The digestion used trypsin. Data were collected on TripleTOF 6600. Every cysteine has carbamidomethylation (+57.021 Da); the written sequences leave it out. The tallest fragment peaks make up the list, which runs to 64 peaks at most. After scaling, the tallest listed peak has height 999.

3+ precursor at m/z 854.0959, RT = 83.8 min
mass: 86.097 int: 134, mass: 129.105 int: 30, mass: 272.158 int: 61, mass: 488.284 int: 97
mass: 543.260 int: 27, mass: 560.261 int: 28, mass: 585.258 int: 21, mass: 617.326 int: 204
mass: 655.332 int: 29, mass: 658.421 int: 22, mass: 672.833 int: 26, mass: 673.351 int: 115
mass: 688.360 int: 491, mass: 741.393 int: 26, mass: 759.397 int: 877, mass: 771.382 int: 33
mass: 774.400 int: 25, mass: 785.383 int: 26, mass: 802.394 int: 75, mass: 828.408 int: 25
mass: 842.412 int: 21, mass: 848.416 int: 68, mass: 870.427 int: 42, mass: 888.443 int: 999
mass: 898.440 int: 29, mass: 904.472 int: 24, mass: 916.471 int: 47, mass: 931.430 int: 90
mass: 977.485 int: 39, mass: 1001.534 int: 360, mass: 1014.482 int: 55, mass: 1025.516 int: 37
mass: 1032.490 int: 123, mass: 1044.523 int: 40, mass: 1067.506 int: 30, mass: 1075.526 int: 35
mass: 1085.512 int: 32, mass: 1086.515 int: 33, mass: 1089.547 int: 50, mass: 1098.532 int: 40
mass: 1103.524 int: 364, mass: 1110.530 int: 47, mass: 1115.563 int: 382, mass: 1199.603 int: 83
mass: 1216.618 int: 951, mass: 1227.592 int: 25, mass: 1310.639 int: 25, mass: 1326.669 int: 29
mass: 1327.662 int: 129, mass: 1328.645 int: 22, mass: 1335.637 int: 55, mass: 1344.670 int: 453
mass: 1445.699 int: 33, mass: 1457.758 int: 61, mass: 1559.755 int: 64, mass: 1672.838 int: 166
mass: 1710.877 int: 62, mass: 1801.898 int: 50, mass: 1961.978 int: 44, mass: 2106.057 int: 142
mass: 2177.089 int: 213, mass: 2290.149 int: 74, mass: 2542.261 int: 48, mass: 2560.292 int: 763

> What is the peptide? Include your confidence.
ATKGSDIEETALQTNLEAAEEIAR (very high)

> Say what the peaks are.
y8	888.443
b12	1216.618
y7	759.397
y6	688.360
b13	1344.670
y10	1115.563
b11	1103.524
y9	1001.534
y5	617.326
b16	1672.838
Imm-L/I	86.097
b13-17	1327.662
b10	1032.490
b7	673.351
y4	488.284
b9	931.430
y11-17	1199.603
b8	802.394
p-17^3+	848.416
b15	1559.755
y13	1457.758
b10-18	1014.482
b17	1801.898
y8-18	870.427
y10-17	1098.532
a11	1075.526
b14	1445.699
b15-18^2+	771.382
b11-17	1086.515
b11-18	1085.512
b7-18	655.332
b13-18	1326.669
b6	560.261
b11-18^2+	543.260
b13^2+	672.833
b8-17	785.383
y7-18	741.393
a8	774.400
b16-17^2+	828.408

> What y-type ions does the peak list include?
y4, y5, y6, y7, y8, y9, y10 and y13.

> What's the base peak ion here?
At m/z 888.443: y8, corresponding to the last 8 residues (EAAEEIAR), charge 1+.

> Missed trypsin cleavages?
The chain stayed uncut after K3, which makes 1.

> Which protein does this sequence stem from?
Ribonuclease E (rne, A0A5E6S6L9), residues 303 to 326 (not unique: other genes encoding it, 1).